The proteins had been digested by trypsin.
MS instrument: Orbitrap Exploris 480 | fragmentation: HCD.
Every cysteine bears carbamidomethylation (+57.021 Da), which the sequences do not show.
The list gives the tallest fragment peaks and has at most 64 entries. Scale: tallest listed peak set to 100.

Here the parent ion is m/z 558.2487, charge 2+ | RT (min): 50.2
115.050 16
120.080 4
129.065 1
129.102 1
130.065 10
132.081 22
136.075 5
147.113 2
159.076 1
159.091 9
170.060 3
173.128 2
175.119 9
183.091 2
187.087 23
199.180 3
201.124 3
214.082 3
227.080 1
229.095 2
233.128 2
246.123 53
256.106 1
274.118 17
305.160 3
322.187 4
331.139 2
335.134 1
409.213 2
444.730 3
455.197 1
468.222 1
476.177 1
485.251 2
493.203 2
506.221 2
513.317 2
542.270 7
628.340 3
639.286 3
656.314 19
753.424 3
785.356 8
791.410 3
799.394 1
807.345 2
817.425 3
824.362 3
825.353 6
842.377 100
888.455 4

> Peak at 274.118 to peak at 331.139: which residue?
The interval measures 57.021 and matches glycine (G), residue mass 57.021.

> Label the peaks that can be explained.
175.119 y1
322.187 y2
485.251 y3
542.270 y4
656.314 y5
785.356 y6
842.377 y7
274.118 b2
331.139 b3
305.160 y2-NH3
468.222 y3-NH3
639.286 y5-NH3
824.362 y7-H2O
825.353 y7-NH3
506.221 y8-NH3^2
256.106 b2-H2O
246.123 a2
335.134 internal-NGY
120.080 immonium F
136.075 immonium Y
159.091 immonium W

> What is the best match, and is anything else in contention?
SWGENGYFR - very strong, 99%

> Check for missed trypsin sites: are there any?
Missed cleavages: none.